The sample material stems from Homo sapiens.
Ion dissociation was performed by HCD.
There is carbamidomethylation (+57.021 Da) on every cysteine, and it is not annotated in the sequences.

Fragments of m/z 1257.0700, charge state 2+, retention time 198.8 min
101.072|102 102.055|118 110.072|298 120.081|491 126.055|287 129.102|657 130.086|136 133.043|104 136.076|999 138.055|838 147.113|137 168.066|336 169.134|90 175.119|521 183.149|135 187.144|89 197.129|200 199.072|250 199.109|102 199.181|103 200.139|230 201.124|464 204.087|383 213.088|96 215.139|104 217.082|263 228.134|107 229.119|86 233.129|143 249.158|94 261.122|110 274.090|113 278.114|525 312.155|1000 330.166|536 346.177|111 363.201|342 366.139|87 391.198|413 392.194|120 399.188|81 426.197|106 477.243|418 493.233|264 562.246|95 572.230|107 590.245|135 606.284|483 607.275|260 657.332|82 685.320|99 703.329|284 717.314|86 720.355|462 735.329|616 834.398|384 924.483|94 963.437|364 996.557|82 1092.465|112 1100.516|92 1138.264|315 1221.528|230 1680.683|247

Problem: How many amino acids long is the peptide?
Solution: Length: 21 residues.

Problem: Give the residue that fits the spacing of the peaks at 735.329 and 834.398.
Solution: The peaks are 99.069 apart, matching valine (V) with residue mass 99.068.

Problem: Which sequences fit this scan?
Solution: DTLYNIISNEEEEEVEENSTR
Reliability: 0.90

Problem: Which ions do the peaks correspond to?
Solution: 102.06 -> Imm-E, 136.08 -> Imm-Y, 175.12 -> y1, 187.14 -> int. TL-CO, 197.13 -> int. TL-H2O, 199.07 -> b2-H2O, 200.14 -> int. NI-CO, 201.12 -> int. IS, 215.14 -> int. TL, 217.08 -> b2, 228.13 -> int. NI, 229.12 -> int. EV, 278.11 -> int. YN, 312.16 -> b3-H2O, 330.17 -> b3, 346.18 -> y3-NH3, 363.20 -> y3, 391.20 -> int. LYN, 477.24 -> y4, 493.23 -> b4, 590.25 -> b5-NH3, 606.28 -> y5, 607.28 -> b5, 703.33 -> b6-NH3, 717.31 -> y6-H2O, 720.36 -> b6, 735.33 -> y6, 834.40 -> y7, 963.44 -> y8, 1221.53 -> y10, 1680.68 -> y14

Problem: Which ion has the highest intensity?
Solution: m/z: 312.155 | Ion: b3-H2O | Description: the first 3 residues (DTL), charge 1+ after loss of water

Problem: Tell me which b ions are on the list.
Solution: b2, b3, b4, b5 and b6.

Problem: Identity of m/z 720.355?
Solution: Identity of m/z 720.355: b6 - the first 6 residues (DTLYNI), charge 1+.

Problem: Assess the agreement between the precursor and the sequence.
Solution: The deviation from the calculated m/z of 1257.0617 is +6.6 ppm.